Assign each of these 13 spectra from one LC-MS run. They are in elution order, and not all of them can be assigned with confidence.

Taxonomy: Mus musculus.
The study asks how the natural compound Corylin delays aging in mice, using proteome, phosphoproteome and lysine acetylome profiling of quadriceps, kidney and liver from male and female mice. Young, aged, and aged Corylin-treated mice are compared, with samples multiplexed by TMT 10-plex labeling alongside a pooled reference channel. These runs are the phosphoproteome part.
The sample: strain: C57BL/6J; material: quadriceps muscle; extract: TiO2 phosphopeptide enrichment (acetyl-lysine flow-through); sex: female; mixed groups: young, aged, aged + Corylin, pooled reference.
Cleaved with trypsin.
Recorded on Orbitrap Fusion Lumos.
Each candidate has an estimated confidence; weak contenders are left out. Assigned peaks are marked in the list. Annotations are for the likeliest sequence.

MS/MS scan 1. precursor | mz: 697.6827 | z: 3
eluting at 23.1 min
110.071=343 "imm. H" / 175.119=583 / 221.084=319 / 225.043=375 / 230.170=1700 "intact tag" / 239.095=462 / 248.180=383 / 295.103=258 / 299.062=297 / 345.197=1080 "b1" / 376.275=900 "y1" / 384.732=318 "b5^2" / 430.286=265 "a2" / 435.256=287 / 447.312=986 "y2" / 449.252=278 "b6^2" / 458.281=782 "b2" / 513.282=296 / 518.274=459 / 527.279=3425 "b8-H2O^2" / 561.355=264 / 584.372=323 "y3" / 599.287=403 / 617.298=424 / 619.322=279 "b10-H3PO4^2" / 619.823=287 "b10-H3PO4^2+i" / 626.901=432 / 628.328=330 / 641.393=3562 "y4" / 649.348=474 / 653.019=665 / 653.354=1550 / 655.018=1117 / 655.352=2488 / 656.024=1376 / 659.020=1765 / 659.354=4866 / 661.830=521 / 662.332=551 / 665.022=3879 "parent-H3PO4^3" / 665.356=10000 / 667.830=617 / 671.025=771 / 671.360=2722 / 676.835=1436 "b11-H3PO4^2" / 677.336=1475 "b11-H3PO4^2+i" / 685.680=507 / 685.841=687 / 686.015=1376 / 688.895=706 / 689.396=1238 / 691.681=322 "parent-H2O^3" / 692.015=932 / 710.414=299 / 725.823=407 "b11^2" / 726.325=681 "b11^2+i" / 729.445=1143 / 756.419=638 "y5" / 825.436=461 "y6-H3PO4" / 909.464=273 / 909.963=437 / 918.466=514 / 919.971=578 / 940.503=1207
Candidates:
1. [+229.1629]-DIPGRESSPS[+79.9663]N[+0.9840]GHAK[+229.1629]	high
Modified residues: a TMT 6/10/11-plex tag on the N-terminus, phosphorylation on S10, deamidation on N11 and a TMT 6/10/11-plex tag on K15 | Formula: C79[13C]8H142N23[15N]2O32P | Source protein: Endonuclease/exonuclease/phosphatase family domain-containing protein 1 (Eepd1, Q3TGW2)

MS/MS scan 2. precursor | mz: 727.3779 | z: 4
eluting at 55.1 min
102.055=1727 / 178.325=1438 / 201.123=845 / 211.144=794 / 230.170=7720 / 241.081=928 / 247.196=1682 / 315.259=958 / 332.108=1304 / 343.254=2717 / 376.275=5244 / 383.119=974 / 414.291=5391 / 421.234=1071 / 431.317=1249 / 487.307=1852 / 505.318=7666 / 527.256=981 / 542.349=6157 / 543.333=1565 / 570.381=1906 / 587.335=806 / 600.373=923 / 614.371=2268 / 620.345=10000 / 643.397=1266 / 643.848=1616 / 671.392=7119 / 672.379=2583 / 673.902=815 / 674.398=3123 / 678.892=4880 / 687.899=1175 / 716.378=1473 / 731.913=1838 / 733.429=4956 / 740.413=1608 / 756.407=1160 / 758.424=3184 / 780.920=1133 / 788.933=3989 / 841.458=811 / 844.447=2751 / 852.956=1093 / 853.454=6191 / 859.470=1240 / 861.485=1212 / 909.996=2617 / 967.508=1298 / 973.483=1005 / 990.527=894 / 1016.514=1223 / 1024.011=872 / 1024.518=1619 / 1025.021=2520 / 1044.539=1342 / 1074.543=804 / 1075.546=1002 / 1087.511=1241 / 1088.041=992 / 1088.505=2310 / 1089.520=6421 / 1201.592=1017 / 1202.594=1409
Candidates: no peptide assigned

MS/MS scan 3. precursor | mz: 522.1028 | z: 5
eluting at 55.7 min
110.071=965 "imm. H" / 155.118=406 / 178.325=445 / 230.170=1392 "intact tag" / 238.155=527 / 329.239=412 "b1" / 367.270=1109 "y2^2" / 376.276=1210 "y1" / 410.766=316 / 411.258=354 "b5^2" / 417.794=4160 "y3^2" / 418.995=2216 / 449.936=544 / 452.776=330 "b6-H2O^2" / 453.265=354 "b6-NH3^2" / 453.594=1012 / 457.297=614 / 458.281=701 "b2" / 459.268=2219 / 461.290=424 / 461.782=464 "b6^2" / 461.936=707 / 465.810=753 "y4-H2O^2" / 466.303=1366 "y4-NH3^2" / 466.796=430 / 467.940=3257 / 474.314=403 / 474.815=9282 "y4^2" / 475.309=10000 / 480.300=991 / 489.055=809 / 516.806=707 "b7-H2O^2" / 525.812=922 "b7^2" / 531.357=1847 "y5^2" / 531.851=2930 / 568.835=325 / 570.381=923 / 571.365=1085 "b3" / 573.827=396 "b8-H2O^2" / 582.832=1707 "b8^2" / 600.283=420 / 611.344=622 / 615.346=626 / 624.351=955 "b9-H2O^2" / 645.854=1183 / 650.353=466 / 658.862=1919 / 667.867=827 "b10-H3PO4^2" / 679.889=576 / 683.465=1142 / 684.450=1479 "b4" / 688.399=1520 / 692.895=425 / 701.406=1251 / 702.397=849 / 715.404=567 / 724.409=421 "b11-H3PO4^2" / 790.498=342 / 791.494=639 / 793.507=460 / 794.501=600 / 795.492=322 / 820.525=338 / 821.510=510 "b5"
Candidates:
1. [+229.1629]-VQ[+0.9840]LLHTQNTS[+79.9663]LINTK[+229.1629]K[+229.1629]	moderate
2. [+229.1629]-VQLLHTQ[+0.9840]NTS[+79.9663]LINTK[+229.1629]K[+229.1629]	very low
3. [+229.1629]-VQLLHTQN[+0.9840]TS[+79.9663]LINTK[+229.1629]K[+229.1629]	very low

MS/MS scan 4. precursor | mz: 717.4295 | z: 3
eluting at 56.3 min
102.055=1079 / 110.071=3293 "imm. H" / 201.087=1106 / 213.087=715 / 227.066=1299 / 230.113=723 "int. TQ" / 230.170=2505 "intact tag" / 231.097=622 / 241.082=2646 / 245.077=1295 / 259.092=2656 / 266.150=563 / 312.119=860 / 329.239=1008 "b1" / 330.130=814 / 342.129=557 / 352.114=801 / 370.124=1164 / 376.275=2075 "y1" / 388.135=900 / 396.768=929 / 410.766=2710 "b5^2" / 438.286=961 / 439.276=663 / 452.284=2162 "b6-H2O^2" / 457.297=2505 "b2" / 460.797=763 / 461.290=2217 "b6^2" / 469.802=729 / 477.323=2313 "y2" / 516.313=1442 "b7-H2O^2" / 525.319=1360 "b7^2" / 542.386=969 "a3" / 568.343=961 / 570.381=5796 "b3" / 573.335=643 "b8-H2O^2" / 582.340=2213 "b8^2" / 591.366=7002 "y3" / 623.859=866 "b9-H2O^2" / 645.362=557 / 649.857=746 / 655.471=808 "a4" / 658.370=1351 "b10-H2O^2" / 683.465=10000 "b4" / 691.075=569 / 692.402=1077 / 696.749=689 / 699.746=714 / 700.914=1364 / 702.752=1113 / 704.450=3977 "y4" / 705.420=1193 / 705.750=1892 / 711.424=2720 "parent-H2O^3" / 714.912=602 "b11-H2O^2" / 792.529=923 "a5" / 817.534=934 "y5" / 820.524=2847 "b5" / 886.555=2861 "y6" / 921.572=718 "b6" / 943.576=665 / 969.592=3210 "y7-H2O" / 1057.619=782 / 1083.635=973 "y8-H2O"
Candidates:
1. [+229.1629]-VQLLHTQNTS[-18.0106]LINTK[+229.1629]	moderate
2. [+229.1629]-VQLLHTQNT[-18.0106]SLINTK[+229.1629]	very low

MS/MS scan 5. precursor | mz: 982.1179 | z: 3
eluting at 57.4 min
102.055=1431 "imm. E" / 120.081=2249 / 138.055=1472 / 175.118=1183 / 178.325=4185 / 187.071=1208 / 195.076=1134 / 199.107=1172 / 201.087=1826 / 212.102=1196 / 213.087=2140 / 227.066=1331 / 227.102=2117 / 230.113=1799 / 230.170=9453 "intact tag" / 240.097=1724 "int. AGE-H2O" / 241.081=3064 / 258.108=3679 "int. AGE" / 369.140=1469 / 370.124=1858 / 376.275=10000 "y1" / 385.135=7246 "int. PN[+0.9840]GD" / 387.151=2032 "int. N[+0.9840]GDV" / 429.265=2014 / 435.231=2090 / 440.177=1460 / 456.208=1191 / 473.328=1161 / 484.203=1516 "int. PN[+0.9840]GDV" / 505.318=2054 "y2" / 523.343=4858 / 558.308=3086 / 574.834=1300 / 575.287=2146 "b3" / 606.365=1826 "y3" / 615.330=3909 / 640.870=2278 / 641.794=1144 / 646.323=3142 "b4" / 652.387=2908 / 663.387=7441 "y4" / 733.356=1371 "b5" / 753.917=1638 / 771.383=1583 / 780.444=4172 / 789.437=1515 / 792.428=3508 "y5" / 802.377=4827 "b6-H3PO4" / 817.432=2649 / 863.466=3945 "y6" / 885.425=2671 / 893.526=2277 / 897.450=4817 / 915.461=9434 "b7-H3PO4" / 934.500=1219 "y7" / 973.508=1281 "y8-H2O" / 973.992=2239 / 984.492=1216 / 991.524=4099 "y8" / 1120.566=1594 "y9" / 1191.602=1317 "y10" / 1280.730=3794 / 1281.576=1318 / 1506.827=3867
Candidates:
1. [+229.1629]-SEEASS[+79.9663]LPN[+0.9840]GDVAGEAEGAAEGTEK[+229.1629]	low
2. [+229.1629]-SEEASS[+79.9663]LPNGDVAGEAEGAAEGTEK[+229.1629] selected as M+1	very low
Source protein: SH3 domain-binding glutamic acid-rich protein (Sh3bgr, Q9WUZ7)

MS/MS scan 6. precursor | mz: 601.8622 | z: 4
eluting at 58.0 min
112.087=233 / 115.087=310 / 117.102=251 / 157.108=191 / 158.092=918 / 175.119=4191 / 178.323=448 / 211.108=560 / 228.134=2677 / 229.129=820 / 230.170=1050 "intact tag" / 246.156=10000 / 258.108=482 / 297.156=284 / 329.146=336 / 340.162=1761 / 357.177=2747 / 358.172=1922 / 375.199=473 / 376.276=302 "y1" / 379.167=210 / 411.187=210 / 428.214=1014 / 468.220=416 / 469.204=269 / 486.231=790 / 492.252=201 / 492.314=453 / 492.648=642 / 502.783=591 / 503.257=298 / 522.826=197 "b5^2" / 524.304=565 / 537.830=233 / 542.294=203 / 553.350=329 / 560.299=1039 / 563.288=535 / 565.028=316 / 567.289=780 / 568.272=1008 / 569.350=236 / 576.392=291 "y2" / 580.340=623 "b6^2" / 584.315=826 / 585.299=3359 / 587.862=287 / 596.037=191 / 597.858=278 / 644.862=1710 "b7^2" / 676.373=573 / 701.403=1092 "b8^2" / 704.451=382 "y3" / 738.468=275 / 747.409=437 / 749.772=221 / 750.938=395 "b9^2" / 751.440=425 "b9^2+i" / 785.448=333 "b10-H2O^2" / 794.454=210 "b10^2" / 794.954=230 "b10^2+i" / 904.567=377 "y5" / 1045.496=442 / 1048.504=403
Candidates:
1. [+229.1629]-SK[+229.1629]QLEDELVSLQK[+72.0211]K[+229.1629]	low

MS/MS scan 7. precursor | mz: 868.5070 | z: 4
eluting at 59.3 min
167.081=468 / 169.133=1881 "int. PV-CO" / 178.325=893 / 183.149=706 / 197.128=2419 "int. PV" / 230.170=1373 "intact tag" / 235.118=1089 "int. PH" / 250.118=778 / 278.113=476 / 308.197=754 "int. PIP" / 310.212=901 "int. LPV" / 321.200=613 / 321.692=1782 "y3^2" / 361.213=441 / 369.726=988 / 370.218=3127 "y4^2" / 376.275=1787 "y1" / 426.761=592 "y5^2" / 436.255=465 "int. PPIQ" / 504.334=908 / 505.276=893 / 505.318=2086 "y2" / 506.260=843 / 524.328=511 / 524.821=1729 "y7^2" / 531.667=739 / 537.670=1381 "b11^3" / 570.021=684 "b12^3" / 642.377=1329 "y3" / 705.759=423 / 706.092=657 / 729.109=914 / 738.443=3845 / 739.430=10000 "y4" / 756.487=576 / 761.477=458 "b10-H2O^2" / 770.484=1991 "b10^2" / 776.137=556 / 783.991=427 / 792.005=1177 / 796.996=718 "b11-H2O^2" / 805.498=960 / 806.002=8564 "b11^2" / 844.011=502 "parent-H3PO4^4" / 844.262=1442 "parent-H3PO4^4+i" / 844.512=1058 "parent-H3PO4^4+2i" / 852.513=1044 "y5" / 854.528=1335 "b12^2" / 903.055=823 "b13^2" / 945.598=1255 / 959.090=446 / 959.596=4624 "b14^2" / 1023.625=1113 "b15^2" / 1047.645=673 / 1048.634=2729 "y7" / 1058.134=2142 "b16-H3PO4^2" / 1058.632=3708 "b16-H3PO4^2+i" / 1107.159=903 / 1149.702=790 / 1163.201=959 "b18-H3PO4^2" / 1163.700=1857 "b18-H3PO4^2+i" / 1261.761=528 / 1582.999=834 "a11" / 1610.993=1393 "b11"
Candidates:
1. [+229.1629]-SK[+229.1629]RPIPISTTAPPIQS[+79.9663]PLPVIPHQ[+0.9840]K[+229.1629]	high
Modified residues: a TMT 6/10/11-plex tag on the N-terminus, a TMT 6/10/11-plex tag on K2, phosphorylation on S16, deamidation on Q24 and a TMT 6/10/11-plex tag on K25 | Formula: C148[13C]12H268N36[15N]3O43P | Source protein: LIM domain-binding protein 3 (Ldb3, Q9JKS4)

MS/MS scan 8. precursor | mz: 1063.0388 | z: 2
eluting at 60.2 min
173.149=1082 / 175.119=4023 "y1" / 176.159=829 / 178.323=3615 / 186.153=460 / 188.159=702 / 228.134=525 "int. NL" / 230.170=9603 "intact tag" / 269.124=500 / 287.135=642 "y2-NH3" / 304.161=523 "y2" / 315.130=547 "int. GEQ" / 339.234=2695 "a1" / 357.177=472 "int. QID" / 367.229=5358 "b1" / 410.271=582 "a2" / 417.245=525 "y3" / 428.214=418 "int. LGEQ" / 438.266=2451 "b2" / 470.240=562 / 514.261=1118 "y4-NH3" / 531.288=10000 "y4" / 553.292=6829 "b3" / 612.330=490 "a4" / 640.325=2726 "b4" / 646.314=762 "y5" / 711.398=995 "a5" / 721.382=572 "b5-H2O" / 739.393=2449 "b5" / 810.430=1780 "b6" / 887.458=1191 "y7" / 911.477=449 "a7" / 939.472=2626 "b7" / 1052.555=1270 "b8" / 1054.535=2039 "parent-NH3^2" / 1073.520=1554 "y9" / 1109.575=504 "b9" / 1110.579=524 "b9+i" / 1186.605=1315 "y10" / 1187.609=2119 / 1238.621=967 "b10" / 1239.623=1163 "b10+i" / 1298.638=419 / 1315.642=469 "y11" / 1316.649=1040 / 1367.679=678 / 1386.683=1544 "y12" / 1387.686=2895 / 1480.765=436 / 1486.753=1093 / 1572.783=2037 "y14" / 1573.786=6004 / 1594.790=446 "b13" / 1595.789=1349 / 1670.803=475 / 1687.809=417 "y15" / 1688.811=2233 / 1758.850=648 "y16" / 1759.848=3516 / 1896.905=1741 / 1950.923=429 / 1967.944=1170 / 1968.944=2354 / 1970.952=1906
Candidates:
1. [+229.1629]-HADSVAELGEQIDNLQ[+0.9840]R	very high
Modified residues: a TMT 6/10/11-plex tag on the N-terminus and deamidation on Q16 | Formula: C86[13C]4H146N25[15N]O33

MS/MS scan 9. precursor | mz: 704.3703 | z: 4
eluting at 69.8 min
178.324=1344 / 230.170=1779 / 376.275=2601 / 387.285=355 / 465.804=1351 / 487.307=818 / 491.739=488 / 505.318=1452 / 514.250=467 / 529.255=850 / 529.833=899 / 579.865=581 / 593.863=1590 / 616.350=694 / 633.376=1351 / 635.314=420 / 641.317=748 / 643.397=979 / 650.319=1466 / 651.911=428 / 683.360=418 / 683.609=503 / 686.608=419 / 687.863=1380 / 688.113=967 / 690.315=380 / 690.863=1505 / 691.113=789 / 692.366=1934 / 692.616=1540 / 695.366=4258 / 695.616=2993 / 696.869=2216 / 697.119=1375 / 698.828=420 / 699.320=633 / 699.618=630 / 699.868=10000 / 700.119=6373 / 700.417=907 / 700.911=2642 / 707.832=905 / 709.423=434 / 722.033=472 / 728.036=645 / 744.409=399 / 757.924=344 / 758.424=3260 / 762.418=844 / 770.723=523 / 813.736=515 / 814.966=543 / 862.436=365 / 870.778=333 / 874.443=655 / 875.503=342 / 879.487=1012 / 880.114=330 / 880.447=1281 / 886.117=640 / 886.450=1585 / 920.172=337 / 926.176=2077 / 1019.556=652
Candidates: no confident match

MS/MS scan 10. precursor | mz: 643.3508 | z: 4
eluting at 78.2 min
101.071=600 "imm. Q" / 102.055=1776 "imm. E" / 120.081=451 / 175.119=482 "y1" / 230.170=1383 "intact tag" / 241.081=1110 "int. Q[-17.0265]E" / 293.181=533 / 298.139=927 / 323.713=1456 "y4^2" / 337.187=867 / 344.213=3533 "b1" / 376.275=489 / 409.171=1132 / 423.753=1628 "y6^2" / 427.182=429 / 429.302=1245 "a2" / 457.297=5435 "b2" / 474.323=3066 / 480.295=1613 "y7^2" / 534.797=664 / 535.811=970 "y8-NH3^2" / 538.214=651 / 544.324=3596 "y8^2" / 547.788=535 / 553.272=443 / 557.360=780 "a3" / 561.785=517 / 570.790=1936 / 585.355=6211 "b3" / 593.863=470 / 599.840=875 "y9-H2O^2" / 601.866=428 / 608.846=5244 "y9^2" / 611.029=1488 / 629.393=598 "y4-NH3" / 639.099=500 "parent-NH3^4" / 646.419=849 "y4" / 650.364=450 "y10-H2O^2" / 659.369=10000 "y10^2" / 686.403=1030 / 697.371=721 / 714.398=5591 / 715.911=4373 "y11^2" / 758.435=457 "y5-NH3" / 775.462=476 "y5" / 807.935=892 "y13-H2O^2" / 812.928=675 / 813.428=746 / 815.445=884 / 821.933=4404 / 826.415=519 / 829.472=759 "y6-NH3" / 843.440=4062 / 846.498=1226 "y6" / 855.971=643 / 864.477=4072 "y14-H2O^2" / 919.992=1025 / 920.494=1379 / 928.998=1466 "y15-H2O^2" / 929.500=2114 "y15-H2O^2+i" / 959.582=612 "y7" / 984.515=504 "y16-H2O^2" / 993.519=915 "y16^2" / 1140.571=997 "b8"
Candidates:
1. [+229.1629]-NLQQ[-17.0265]EISDLTEQIAEGGK[+229.1629]R	low
2. [+229.1629]-NLQEQ[-17.0265]ISDLTEQIAEGGK[+229.1629]R	very low

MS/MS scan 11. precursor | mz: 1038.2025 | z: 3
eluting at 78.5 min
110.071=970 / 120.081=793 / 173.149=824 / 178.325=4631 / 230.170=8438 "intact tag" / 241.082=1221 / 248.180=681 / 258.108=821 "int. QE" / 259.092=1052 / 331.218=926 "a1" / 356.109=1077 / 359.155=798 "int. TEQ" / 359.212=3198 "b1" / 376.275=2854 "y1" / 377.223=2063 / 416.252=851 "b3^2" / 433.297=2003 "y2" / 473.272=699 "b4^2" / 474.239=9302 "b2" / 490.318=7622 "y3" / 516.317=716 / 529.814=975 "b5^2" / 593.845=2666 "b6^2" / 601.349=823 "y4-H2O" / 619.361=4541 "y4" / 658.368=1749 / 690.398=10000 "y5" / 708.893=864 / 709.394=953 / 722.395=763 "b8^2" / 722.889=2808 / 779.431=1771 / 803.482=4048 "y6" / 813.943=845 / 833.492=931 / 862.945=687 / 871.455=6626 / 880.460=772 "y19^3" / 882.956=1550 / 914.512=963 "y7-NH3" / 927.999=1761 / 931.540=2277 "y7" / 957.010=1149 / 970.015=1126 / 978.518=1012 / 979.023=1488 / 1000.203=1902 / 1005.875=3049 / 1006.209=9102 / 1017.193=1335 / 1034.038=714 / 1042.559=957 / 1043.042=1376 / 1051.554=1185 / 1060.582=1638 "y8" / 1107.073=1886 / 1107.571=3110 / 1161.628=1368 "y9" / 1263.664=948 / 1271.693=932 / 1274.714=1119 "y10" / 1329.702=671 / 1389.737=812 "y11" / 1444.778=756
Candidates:
1. [+229.1629]-EN[+0.9840]K[+229.1629]NLQQEIS[+79.9663]DLTEQIAEGGK[+229.1629]	high
Modified residues: a TMT 6/10/11-plex tag on the N-terminus, deamidation on N2, a TMT 6/10/11-plex tag on K3, phosphorylation on S10 and a TMT 6/10/11-plex tag on K21 | Formula: C121[13C]12H222N30[15N]3O49P

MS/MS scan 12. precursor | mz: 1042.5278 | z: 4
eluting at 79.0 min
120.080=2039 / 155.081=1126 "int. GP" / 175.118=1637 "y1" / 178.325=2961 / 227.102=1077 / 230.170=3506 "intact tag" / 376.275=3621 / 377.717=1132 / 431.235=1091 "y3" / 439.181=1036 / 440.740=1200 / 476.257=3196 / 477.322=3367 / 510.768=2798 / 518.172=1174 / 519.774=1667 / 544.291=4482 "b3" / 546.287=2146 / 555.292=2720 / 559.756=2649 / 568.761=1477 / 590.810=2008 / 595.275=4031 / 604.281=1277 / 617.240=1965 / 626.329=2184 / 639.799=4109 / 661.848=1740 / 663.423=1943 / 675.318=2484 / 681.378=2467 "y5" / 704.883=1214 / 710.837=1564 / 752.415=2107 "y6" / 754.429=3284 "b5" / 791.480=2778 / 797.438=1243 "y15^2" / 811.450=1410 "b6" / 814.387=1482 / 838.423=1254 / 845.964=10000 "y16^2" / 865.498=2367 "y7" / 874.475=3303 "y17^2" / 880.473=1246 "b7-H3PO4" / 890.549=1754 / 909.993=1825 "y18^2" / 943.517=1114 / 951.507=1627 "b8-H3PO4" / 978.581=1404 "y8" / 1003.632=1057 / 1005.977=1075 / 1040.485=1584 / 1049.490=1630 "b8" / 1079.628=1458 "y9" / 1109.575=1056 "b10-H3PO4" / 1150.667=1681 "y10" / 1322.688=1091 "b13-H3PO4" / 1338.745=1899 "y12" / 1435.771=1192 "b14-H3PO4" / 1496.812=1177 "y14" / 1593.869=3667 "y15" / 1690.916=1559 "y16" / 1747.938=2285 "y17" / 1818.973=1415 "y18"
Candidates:
1. [+229.1629]-AENPLGS[+79.9663]ASAAAALVVDSDAEVAGPPGTSTATLLAHLQQR selected as M+1	very high
Modified residues: a TMT 6/10/11-plex tag on the N-terminus and phosphorylation on S7 | Formula: C172[13C]4H291N49[15N]O64P | Source protein: Obscurin (Obscn, A2AAJ9)

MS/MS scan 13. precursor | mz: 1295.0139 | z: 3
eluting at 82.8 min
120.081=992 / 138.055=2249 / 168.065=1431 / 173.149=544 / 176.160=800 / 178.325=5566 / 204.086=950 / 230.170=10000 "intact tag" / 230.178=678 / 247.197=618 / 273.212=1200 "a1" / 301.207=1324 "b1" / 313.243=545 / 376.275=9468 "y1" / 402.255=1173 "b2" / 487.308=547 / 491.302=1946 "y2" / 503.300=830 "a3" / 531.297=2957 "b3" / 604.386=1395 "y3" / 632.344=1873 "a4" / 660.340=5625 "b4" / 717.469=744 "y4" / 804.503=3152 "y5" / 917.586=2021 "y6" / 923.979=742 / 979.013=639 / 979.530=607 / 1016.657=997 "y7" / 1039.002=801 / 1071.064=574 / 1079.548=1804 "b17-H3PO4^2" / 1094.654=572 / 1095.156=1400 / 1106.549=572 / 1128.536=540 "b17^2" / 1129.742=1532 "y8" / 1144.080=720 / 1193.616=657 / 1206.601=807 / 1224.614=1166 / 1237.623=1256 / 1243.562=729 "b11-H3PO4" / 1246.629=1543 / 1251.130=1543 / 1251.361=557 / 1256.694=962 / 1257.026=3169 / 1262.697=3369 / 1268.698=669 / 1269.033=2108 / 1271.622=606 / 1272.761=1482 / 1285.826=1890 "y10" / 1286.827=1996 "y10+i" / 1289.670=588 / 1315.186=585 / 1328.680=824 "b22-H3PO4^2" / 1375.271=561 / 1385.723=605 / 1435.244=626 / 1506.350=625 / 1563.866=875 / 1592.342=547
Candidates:
1. [+229.1629]-ATEEPSGT[+79.9663]GSDELIK[+229.1629]SDQVN[+0.9840]GVLVLSLLDK[+229.1629]	moderate
2. [+229.1629]-ATEEPSGT[+79.9663]GSDELIK[+229.1629]SDQ[+0.9840]VNGVLVLSLLDK[+229.1629]	very low
3. [+229.1629]-ATEEPS[+79.9663]GTGSDELIK[+229.1629]SDQVNGVLVLSLLDK[+229.1629] selected as M+1	very low
Source protein: Caveolae-associated protein 1 (Cavin1, O54724)